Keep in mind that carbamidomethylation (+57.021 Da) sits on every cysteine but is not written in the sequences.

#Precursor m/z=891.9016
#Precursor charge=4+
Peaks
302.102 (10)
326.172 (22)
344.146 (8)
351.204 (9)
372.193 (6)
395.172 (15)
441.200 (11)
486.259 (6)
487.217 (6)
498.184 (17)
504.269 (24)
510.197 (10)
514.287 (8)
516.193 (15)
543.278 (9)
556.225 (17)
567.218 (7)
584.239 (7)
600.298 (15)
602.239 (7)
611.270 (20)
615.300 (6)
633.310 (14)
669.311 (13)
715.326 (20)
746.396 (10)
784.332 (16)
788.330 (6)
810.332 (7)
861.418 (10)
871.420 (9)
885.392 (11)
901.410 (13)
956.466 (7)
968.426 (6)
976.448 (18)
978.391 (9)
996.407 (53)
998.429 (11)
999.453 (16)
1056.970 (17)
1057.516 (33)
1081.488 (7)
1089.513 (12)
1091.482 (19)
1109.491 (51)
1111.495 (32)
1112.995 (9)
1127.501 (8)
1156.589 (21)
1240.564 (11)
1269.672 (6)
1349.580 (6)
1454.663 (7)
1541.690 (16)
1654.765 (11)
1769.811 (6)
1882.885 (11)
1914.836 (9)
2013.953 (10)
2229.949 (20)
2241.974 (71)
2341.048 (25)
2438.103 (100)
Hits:
1) EPWDGKDGELPVEDDIDLSDVELDDLEKDEL, carrying a sodium ion in place of a proton (+21.982 Da) at an undetermined site - 0.90
Source protein: Protein disulfide-isomerase A6 (Pdia6, Q922R8); Position in protein: 410-440; Organism: Mus musculus
Assigned peaks: y4 (504.27); y5 (633.31); y6 (746.40); y7 (861.42); y8 (998.43); y9 (1111.50); y10 (1240.56); y12 (1454.66); y13 (1541.69); y14 (1654.77); y15 (1769.81); y15^2 (885.39); y16 (1882.89); y17^2 (999.45); y18^2 (1056.97); y19 (2241.97); y20 (2341.05); y21 (2438.10); b10 (1127.50); y4-18 (486.26); y5-18 (615.30); y19-17^2 (1113.00); b3-18 (395.17); b4-18 (510.20); b5-18 (567.22); b7-18 (810.33); b9-18 (996.41); b10-18 (1109.49); int PVE (326.17); int VED (344.15); int PVED (441.20); int PVEDD (556.23); int PVEDDI (669.31)

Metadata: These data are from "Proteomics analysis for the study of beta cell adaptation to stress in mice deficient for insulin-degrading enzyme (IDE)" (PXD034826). This sample is of Mus musculus origin. The study asks how deficiency of insulin-degrading enzyme (IDE) affects protein homeostasis and the unfolded protein response in pancreatic beta cells. Islets from three IDE knockout and three wild-type non-obese diabetic (NOD) mice were compared by label-free proteomics, each sample injected three times. Recorded for this sample: strain: NOD; material: pancreatic islets. The proteins underwent trypsin digestion. Mass spectrometer: timsTOF. Fragment m/z values are singly charged equivalents where a charge could be assigned, and as recorded otherwise.